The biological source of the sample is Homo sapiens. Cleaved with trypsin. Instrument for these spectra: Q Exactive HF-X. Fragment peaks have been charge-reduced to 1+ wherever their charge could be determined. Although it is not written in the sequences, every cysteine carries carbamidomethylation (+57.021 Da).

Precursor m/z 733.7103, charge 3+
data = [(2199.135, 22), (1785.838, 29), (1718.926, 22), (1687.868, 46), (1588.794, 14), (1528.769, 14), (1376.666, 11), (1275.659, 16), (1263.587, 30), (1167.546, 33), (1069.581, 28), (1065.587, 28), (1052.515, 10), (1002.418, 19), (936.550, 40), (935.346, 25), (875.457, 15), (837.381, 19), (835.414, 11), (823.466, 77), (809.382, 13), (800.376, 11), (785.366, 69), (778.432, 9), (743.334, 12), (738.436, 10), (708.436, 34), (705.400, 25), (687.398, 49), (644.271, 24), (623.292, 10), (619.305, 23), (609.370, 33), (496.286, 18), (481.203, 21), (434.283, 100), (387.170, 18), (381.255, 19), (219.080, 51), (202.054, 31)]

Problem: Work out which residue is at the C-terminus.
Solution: It is arginine (R).

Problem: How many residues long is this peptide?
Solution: Number of residues: 19.

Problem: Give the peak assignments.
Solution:
- 381.255: y3
- 496.286: y4
- 609.370: y5
- 708.436: y6
- 823.466: y7
- 936.550: y8
- 1065.587: y9
- 778.432: y14++
- 1718.926: y15
- 481.203: b4
- 644.271: b5
- 743.334: b6
- 1002.418: b9
- 1263.587: b11
- 1376.666: b12
- 623.292: b11-H2O++
- 2199.135: precursor

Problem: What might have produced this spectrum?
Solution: DVEHYVGSDK[+4.0251]EIDVIDVTR[+6.0201]
Estimated confidence: very strong, 99%
Other contenders: -

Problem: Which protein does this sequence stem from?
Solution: Histone lysine demethylase PHF8 (PHF8, Q9UPP1), residues 182 to 200.

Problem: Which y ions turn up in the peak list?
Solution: y3, y4, y5, y6, y7, y8, y9, y14 and y15.

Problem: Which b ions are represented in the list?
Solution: b4, b5, b6, b9, b11 and b12.